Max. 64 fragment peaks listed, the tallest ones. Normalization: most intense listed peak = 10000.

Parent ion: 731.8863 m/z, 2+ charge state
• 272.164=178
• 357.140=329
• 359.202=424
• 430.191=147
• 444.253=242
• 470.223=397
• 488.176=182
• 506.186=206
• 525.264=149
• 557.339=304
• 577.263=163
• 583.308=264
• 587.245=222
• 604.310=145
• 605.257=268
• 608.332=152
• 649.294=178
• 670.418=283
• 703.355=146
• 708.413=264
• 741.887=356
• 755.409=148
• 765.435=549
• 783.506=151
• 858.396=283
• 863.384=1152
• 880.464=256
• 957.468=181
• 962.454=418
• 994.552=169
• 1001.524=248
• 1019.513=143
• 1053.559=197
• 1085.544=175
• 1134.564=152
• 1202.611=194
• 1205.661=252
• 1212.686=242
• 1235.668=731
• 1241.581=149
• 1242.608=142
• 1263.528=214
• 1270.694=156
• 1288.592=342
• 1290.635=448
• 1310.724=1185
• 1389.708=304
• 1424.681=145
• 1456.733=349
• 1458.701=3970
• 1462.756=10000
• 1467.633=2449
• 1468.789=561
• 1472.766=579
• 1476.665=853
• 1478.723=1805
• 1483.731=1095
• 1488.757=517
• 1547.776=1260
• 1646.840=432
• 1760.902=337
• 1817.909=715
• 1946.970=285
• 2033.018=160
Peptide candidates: {"[Acetyl]-AENLLDGPPNPKR": "probable, 90%"}
Modified residues: acetylation on the N-terminus
Formula: C63H103N19O21
Theoretical neutral mass: 1461.7576 Da
Error: +0.3 ppm
Intensity explained: 31%
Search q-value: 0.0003
Organism: Mus musculus
Order not fixed by the main ion series: A1-N3, P8-R13
Fragment annotation: 1462.756 prec; 765.435 y7; 470.223 b4; 357.140 b3; 583.308 b5; 708.413 y6; 880.464 y8

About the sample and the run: Derived from Mus musculus. Digestion: trypsin. The data come from timsTOF Pro 2. These are deconvoluted peaks, so an ion of higher charge, the precursor included, can appear at its 1+ m/z.